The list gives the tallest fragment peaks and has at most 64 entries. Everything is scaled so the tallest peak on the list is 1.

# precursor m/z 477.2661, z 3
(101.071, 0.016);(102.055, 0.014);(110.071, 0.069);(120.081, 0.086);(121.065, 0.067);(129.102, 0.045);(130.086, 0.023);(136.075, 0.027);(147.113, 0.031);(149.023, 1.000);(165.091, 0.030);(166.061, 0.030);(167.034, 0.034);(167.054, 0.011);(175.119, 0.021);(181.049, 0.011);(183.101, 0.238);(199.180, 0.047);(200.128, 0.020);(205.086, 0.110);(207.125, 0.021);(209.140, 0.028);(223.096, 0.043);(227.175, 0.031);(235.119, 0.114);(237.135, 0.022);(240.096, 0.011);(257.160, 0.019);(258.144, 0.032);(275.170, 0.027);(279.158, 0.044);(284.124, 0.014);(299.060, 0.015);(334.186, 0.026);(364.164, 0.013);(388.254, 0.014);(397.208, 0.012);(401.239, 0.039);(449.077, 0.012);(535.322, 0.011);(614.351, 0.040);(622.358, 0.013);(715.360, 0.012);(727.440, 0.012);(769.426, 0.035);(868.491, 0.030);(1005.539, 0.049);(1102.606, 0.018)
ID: EVVPHVFSFLQK (99%)
Elemental formula: C69H104N16O17 | Mass error: -0.0 ppm | Matched intensity: 20% | Cleavages seen: 9 of 11 | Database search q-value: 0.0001 | Observed mass: 1428.776 Da
Fragment assignments:
m/z 120.081: immonium F
m/z 110.071: immonium H
m/z 1005.539: y8+
m/z 129.102: y1-H2O+
m/z 769.426: y6+
m/z 258.144: y2-NH3+
m/z 147.113: y1+
m/z 868.491: y7+
m/z 275.170: y2+
m/z 130.086: y1-NH3+
m/z 257.160: y2-H2O+
m/z 1102.606: y9+
m/z 101.071: immonium Q
m/z 102.055: a1+
m/z 388.254: y3+
m/z 622.358: y5+
m/z 535.322: y4+

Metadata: Source organism: Schistosoma mansoni. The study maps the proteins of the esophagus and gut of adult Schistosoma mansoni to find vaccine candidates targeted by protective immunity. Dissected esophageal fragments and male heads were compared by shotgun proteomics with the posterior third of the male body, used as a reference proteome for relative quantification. The sample: material: male posterior third (back end); time: adult, 45 days after mouse infection; sex: male. The protease used was trypsin.